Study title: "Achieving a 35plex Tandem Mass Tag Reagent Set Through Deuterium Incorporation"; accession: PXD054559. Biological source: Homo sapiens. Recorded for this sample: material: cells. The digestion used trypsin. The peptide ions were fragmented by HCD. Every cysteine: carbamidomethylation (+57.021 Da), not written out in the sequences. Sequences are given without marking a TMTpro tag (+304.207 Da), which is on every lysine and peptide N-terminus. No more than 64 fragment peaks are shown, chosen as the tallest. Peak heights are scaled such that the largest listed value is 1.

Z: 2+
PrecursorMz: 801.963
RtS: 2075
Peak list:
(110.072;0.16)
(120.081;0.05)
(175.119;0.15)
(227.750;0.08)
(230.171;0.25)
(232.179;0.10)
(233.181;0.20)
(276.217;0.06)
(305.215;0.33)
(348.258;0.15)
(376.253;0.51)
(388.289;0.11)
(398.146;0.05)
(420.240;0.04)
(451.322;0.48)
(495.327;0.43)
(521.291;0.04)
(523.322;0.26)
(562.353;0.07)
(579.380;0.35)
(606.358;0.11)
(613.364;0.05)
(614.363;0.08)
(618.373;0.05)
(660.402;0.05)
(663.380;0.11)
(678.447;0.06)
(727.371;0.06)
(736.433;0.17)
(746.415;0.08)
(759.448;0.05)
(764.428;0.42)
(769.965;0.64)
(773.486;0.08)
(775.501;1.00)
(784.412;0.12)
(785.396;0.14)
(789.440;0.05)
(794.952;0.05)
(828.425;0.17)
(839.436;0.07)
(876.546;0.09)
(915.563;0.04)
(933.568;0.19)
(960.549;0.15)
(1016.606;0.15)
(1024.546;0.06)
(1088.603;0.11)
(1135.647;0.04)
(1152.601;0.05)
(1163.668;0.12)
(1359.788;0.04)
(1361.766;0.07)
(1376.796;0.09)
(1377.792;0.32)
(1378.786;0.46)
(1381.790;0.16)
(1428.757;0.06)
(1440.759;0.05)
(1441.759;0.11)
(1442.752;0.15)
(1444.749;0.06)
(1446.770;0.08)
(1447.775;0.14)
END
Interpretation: AFM[+15.9949]GTPVQK (very strong)
PTMs: oxidation on M3
Elemental formula: C60[13C]14H121N13[15N]4O19S
Monoisotopic mass: 1601.9096 Da
Share of listed intensity explained: 60%
Species: Homo sapiens
Observed mass: 1601.911 Da
Residues whose order the peaks leave open: none
Peak assignments:
* 120.081 = Imm-F
* 305.215 = cleaved tag
* 348.258 = a1
* 376.253 = b1
* 451.322 = y1
* 495.327 = a2
* 523.322 = b2
* 562.353 = y2-NH3
* 579.380 = y2
* 606.358 = b3-CH4SO
* 663.380 = b4-CH4SO
* 678.447 = y3
* 727.371 = b4
* 764.428 = b5-CH4SO
* 769.965 = p-CH4SO++
* 775.501 = y4
* 828.425 = b5
* 876.546 = y5
* 915.563 = y6-H2O
* 933.568 = y6
* 960.549 = b7-CH4SO
* 1016.606 = y7-CH4SO
* 1024.546 = b7
* 1088.603 = b8-CH4SO
* 1152.601 = b8
* 1163.668 = y8-CH4SO